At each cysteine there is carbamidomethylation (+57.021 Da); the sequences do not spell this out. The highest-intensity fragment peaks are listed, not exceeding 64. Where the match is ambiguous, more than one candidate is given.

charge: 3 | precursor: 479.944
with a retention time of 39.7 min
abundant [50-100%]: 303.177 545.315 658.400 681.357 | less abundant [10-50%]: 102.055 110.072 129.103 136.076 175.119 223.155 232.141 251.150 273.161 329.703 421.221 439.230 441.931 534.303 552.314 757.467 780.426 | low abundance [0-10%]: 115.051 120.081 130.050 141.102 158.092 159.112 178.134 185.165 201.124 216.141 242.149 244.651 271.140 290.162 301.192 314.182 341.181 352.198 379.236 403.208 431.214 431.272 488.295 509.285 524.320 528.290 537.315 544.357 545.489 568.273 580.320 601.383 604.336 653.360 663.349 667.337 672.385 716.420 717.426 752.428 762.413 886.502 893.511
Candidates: {"HITSLEVIK(+114.04)AGR": 0.99}
PTMs: a diglycine remnant of ubiquitin on K9; Bond coverage: 10 of 11; Protein match: Platelet factor 4 (Pf4, Q9Z126); Protein's organism: Mus musculus; Precursor neutral mass: 1436.810 Da
Explained peaks: y(4) (545.315) | b(6) (681.357) | y(5) (658.400) | y(3) (303.177) | y(5)^2 (329.703) | b(7) (780.426) | b(2) (251.150) | immonium E (102.055) | a(2) (223.155) | b(5) (552.314) | y(6) (757.467) | immonium H (110.072) | y(2) (232.141) | b(4) (439.230) | y(1) (175.119) | b(5)-H2O (534.303) | y(4)^2 (273.161) | b(4)-H2O (421.221) | b(3) (352.198) | b(8) (893.511) | b(7)-H2O (762.413) | a(5) (524.320) | b(6)-H2O (663.349) | internal-SL (201.124) | y(6)^2 (379.236) | a(6) (653.360) | a(7) (752.428) | y(1)-NH3 (158.092) | b(6)^2 (341.181) | internal-TSLE (431.214) | y(4)-NH3 (528.290) | internal-K(+114.04)A (314.182)

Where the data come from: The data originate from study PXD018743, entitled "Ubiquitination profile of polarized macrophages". Sample: Mus musculus. Experimental condition: material: macrophages; treatment: lipopolysaccharide; extract: K-ε-GG ubiquitin remnant peptide enrichment. Peptides were produced with trypsin as the protease. The spectra come from Q Exactive, and fragmentation was by HCD.